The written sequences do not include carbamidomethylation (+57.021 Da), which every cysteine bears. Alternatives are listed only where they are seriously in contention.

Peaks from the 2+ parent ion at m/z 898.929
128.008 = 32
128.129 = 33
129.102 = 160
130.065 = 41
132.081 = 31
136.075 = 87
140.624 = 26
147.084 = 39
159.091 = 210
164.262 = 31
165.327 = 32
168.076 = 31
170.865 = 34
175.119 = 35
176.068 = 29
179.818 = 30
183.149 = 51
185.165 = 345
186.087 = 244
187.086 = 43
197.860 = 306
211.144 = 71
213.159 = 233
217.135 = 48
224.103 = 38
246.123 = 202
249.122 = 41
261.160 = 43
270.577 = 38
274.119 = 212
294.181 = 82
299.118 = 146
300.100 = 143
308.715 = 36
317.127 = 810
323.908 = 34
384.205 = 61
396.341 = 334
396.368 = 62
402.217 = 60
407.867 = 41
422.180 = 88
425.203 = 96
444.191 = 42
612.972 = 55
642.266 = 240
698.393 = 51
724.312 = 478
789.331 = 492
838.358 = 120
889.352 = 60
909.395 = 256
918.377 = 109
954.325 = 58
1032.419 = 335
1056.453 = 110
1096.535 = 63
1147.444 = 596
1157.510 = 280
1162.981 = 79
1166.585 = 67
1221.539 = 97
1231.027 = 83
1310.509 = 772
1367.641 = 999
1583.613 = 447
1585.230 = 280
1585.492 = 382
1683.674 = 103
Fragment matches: [(129.102, "y1-H2O+"), (136.075, "immonium Y"), (168.076, "b2-H2O+"), (186.087, "b2+"), (299.118, "b3-H2O+"), (300.100, "b3-NH3+"), (317.127, "b3+"), (425.203, "y3+"), (724.312, "y6+"), (838.358, "y7+"), (909.395, "y8+"), (1056.453, "y9+"), (1157.510, "y10+"), (1367.641, "y12+")]
Putative IDs:
- QGMLPLTFANPSDYDK - near certain
Modified residues: none
Formula: C80H121N19O26S
Protein: Aconitate hydratase, mitochondrial (A0A3Q0KGR3)
Position in protein: 696-711
Probable second peptide in the scan: LVSWYDNEFGYSCR, charge 2, m/z 898.39; its peaks: y1+ 175.119, b2+ 213.159, y3+ 422.180, y5+ 642.266, y6+ 789.331, y7+ 918.377, y8+ 1032.419, y9+ 1147.444, y10+ 1310.509, y12+ 1583.613

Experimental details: Sampled organism(s): Schistosoma mansoni. Dissected worm fragments were sonicated, denatured with RapiGest, reduced, alkylated and trypsin-digested; 700 ng of peptides per run were separated over a 90 min gradient on a Q Exactive HF in positive mode with Top16 DDA. The sample: material: esophageal fragment of adult worm; time: adult, 45 days after mouse infection. Cleavage enzyme: trypsin. MS/MS acquired on Q Exactive HF.